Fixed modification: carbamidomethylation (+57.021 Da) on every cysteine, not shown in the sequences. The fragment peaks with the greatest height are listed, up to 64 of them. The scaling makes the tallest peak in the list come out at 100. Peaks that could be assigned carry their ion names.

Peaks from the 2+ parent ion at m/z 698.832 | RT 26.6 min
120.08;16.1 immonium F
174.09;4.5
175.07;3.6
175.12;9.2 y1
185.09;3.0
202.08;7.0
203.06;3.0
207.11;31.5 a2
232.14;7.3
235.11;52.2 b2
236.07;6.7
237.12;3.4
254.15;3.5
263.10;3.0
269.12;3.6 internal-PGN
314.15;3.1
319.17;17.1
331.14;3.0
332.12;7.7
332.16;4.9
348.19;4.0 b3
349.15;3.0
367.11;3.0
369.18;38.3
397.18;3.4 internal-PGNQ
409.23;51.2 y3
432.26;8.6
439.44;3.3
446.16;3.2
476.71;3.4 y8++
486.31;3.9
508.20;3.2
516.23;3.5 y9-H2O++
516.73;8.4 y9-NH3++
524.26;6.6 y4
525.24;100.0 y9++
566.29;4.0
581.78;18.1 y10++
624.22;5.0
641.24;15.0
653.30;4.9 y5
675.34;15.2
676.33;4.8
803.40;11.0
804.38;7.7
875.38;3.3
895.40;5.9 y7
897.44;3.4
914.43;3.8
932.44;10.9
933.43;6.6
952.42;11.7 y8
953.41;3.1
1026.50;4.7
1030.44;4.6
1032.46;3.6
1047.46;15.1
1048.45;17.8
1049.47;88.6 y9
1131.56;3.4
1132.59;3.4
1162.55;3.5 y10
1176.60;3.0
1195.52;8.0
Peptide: SFLPGNQEDPHR
ID confidence: 0.99
Alternative assignments: none
Formula: C60H89N19O20
Theoretical neutral mass: 1395.6531 Da
Share of listed intensity explained: 58%
Bond coverage: 8 of 11
Residues the ladder does not order: S1-F2, N6-Q7, P10-H11
Probably co-isolated: NSFDEQNEISGR/2 at m/z 698.31, with b2 (202.08); y2 (232.14); y3 (319.17); b3 (349.15); y4 (432.26); y6 (675.34); y7 (803.40); y8 (932.44); y9 (1047.46)

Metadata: Sample details: run type: standard. MS2 fragmentation method: HCD. These are synthetic peptides, not a digest.